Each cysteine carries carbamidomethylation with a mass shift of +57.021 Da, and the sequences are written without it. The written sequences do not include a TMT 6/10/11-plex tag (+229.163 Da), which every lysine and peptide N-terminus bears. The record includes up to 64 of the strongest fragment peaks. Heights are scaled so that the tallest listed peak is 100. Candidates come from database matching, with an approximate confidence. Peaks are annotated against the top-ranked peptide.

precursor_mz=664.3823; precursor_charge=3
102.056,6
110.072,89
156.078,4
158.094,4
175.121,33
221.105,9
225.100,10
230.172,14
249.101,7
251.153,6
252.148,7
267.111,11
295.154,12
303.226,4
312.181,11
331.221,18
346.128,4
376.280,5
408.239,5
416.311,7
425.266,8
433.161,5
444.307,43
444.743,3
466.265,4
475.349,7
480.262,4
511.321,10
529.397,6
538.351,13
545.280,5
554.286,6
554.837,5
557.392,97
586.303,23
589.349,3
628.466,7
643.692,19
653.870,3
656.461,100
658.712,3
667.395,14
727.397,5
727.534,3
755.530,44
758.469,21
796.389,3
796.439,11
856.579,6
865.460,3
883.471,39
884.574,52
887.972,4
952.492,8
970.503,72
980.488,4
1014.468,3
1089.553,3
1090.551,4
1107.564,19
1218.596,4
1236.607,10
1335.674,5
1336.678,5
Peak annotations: 175.121 y1 | 312.181 y2 | 425.266 y3 | 538.351 y4 | 667.395 y5 | 796.439 y6 | 883.471 y7 | 970.503 y8 | 1107.564 y9 | 554.286 y9^2+ | 1236.607 y10 | 1335.674 y11 | 331.221 b1 | 444.307 b2 | 557.392 b3 | 656.461 b4 | 755.530 b5 | 884.574 b6 | 511.321 b7^2+ | 554.837 b8^2+ | 727.397 b11^2+ | 158.094 y1-NH3 | 295.154 y2-NH3 | 408.239 y3-NH3 | 865.460 y7-H2O | 952.492 y8-H2O | 1089.553 y9-H2O | 545.280 y9-H2O^2+ | 1218.596 y10-H2O | 589.349 b9-H2O^2+ | 653.870 b10-H2O^2+ | 303.226 a1 | 416.311 a2 | 529.397 a3 | 628.466 a4 | 727.534 a5 | 856.579 a6 | 658.712 precursor-NH3^3+ | 225.100 internal HS | 249.101 internal EH-H2O | 251.153 internal LH | 267.111 internal EH | 346.128 internal SEE | 433.161 internal SSEE | 102.056 immonium E | 110.072 immonium H | 230.172 tag ion | 1090.551 y9-H2O isotope | 1336.678 y11 isotope
Possible sequences:
1) TILVVEHSSEEILHR [0.99]
Theoretical neutral mass: 1990.1050 Da
Precursor error: +10.1 ppm
Share of listed intensity explained: 88%
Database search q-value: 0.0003
Protein's organism: Desulfitobacterium hafniense
Measured neutral mass: 1990.125 Da
Order not fixed by the main ion series: none

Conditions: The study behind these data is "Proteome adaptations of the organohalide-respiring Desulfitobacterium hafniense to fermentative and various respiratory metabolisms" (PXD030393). The biological material was derived from Desulfitobacterium hafniense DCB-2. Recorded for this sample: strain: DCB-2; material: cells; extract: OFF-Gel peptide fraction; fraction: 05. Proteins were subjected to digestion with trypsin. Mass spectrometer Orbitrap Fusion Lumos, fragmentation HCD.